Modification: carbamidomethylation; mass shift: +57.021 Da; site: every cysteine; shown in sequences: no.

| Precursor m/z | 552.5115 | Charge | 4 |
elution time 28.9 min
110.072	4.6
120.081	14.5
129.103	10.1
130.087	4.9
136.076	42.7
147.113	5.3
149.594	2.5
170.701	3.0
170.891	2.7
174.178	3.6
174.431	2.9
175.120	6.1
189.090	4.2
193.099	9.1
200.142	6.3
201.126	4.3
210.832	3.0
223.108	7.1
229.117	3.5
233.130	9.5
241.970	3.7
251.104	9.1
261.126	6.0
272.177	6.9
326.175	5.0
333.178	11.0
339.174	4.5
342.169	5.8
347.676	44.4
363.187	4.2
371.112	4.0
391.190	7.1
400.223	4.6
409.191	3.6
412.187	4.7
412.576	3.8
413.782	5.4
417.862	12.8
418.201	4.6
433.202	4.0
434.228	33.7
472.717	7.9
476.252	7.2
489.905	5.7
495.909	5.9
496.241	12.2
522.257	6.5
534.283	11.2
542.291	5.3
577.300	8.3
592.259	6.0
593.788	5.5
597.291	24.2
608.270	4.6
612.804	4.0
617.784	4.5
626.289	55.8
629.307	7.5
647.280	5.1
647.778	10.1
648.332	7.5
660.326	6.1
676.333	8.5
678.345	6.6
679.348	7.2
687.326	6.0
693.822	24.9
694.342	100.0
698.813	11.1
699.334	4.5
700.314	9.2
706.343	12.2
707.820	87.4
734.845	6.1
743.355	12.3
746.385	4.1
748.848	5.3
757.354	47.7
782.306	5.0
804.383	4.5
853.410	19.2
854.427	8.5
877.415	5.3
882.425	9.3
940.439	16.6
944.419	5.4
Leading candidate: (+27.99)-EALEHKDREDYVPYTGEK
Probability correct: 85%
Elemental formula: C96H143N25O35
Calculated mass: 2206.0178 Da
Share of listed intensity explained: 56%
Source protein: Tropomodulin-3 (TMOD3, Q9NYL9)
Organism: Homo sapiens
Measured neutral mass: 2206.017 Da
Assigned peaks: imm. H 110.072, y1-18 129.103, y1-17 130.087, imm. Y 136.076, y1 147.113, internal-PY-28 233.130, internal-PY 261.126, y3 333.178, b3 342.169, y6^2+ 347.676, b10^3+ 417.862, y4 434.228, y10-17^2+ 592.259, y5 597.291, b5 608.270, b10^2+ 626.289, y16^3+ 660.326, y6-18 676.333, y6 694.342, b11-18^2+ 698.813, b11^2+ 707.820, b12-17^2+ 748.848, b12^2+ 757.354

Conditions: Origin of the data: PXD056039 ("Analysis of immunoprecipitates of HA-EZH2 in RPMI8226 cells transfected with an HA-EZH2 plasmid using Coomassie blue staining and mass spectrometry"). The origin of the sample is Homo sapiens. The sample: strain: RPMI8226; material: myeloma cell line immunoprecipitate; genotype: transfected with HA-EZH2 plasmid; treatment: anti-HA immunoprecipitation (bait HA-EZH2); extract: anti-HA immunoprecipitate, SDS-PAGE gel band, trypsin digest. Cleaved with trypsin. Mass spectrometer LTQ Orbitrap, fragmentation HCD.